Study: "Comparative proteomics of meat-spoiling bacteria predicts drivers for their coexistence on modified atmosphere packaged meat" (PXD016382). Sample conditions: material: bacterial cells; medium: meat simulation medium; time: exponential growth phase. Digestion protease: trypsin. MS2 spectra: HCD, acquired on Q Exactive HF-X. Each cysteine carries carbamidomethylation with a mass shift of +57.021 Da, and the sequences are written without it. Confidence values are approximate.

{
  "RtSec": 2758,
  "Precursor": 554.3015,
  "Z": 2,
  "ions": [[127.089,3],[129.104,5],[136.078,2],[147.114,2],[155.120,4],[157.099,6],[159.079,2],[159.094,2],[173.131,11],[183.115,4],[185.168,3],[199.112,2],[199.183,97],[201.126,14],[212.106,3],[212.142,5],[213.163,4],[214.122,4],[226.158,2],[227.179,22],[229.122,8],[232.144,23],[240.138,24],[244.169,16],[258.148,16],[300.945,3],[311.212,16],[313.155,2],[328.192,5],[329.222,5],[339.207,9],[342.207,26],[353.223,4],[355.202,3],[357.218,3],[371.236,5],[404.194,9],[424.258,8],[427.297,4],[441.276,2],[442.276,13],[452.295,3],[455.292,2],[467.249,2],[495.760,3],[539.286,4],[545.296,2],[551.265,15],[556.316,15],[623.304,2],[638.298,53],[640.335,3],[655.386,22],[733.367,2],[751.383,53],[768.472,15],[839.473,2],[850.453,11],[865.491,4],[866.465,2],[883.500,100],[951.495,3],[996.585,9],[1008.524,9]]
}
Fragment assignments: y2 +GR 232.14 | y4 +GD 404.19 | y5 +F 551.27 | y6 +S 638.30 | y7 +L 751.38 | y8 +V 850.45 | y9 +T 951.50 | y10 +G 1008.52 | b2 +VG 157.10 | b3 +T 258.15 | b4 +V 357.22 | y7-H2O 733.37 | y9-H2O++ 467.25 | y10-H2O++ 495.76 | b3-H2O 240.14 | b4-H2O 339.21 | b5-H2O 452.30 | a2 129.10 | a4 329.22 | precursor-H2O++ 545.30 | internal GTVL 371.24
Top candidate: VGTVLSFGDGR
ID confidence: 99%
Elemental formula: C48H78N14O16
Error: +14.8 ppm
Share of listed intensity explained: 35%
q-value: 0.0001
Protein's organism: Brochothrix thermosphacta
Residues the ladder does not order: G8-D9, G10-R11